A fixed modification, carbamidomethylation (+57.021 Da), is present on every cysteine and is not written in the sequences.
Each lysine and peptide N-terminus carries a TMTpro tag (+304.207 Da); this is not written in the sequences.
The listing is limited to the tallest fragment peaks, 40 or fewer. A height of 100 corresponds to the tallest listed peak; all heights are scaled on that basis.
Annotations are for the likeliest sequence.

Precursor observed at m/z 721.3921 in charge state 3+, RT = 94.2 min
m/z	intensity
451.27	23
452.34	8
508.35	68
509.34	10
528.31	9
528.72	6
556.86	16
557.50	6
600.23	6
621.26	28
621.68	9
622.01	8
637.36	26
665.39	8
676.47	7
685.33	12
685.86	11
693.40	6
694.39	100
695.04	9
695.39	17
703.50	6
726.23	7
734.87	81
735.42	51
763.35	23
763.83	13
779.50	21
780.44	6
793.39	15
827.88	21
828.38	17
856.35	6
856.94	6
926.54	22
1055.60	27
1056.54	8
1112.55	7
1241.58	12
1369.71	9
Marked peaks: 451.27 is y1, 452.34 is y1 M+1, 508.35 is y2, 509.34 is y2 M+1, 528.31 is b6++, 556.86 is b7++, 621.26 is b8++, 637.36 is y3, 685.33 is b9++, 694.39 is y4, 734.87 is b10++, 763.35 is b11++, 779.50 is b4, 780.44 is b4 M+1, 793.39 is y5, 827.88 is b12++, 856.35 is b13++, 926.54 is b5, 1055.60 is b6, 1056.54 is b6 M+1, 1112.55 is b7, 1241.58 is b8, 1369.71 is b9
Proposed peptide: LFDVFEGEQVGEGK - almost certain, 99%
Modified residues: only the fixed ones
Monoisotopic mass: 2161.1552 Da
Error: -0.4 ppm
Explained intensity: 74%
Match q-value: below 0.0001
From protein: Phenylalanine--tRNA ligase beta subunit (pheT, A0A291Q3X9)
Protein's organism: Streptomyces formicae

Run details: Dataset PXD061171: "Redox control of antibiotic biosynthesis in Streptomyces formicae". The biological source of the sample is Streptomyces formicae. Experimental condition: material: whole-cell biomass; medium: SFM agar; time: 5 days growth. Cleaved with trypsin. Tandem mass spectra were obtained on Orbitrap Eclipse by means of CID fragmentation. Fragments were measured at unit resolution, so match them within 0.5 m/z.